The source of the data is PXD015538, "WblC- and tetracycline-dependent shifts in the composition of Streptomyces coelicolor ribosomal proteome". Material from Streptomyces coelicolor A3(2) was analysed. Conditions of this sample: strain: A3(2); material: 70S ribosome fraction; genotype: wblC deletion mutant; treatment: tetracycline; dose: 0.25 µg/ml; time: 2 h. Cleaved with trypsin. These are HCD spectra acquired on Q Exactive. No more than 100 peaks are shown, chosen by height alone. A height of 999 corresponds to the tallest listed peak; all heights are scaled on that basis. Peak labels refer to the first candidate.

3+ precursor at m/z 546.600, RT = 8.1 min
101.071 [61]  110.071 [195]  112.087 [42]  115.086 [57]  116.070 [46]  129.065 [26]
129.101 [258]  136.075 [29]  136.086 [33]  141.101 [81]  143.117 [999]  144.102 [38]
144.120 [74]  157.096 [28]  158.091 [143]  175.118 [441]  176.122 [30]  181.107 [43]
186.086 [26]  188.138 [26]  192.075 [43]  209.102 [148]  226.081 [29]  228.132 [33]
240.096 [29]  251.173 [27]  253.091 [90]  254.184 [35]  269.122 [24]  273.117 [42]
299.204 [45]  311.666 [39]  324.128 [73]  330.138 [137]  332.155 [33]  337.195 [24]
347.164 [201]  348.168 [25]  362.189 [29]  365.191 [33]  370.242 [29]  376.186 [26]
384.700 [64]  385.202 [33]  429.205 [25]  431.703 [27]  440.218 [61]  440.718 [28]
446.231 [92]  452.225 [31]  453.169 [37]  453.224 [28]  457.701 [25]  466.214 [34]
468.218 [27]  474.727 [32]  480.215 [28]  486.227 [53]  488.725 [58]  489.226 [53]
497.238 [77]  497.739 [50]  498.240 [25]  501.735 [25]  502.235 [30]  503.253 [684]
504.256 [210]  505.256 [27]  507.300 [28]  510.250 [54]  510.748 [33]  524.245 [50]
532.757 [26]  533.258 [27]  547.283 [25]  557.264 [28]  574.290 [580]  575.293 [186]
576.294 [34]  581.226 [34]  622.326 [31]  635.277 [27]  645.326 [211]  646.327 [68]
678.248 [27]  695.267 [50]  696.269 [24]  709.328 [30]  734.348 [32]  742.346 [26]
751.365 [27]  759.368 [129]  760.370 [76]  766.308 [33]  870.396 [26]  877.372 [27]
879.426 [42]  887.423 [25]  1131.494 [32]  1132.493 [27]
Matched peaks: y1 +R (175.118); y3 +GD (347.164); y4 +V (446.231); y5 +G (503.253); y6 +A (574.290); y7 +A (645.326); y8 +N (759.368); y9 +Q (887.423); y11 +DE (1131.494); y14++ +KAH (734.348); b2 +(cam)-LK (299.204); b3 +A (370.242); b4 +H (507.300); b5 +D (622.326); b5++ (311.666); b6 +E (751.365); b6++ (376.186); b7 +Q (879.426); b7++ (440.218); b8++ +N (497.238); b9++ +A (532.757); y1-NH3 (158.091); y2-NH3 (273.117); y3-NH3 (330.138); y4-NH3 (429.205); y5-NH3 (486.227); y6-NH3 (557.264); y8-NH3 (742.346); y9-NH3 (870.396); b2-H2O++ (141.101); b7-NH3++ (431.703); b8-NH3++ (488.725); b9-NH3++ (524.245); a1 (143.117); AG internal (129.065); GV-CO internal (129.101); GV internal (157.096); AH-CO internal (181.107); NA internal (186.086); AH internal (209.102); AGV internal (228.132); HD internal (253.091); AHD internal (324.128); KAH internal (337.195); KAHD internal (452.225); AHDE internal (453.169); immonium Q (101.071); immonium H (110.071); immonium R-NH3 (112.087); a1 iso1 (144.120); y1 iso1 (176.122); y3 iso1 (348.168); b7++ iso1 (440.718); b8-NH3++ iso1 (489.226); b8++ iso1 (497.739); b8++ iso2 (498.240); y5 iso1 (504.256); y5 iso2 (505.256); b9++ iso1 (533.258); y6 iso1 (575.293); y6 iso2 (576.294); y7 iso1 (646.327); y8 iso1 (760.370); y11 iso1 (1132.493)
Likeliest peptide: (cam)-LKAHDEQNAAGVGDR
Confidence: 70%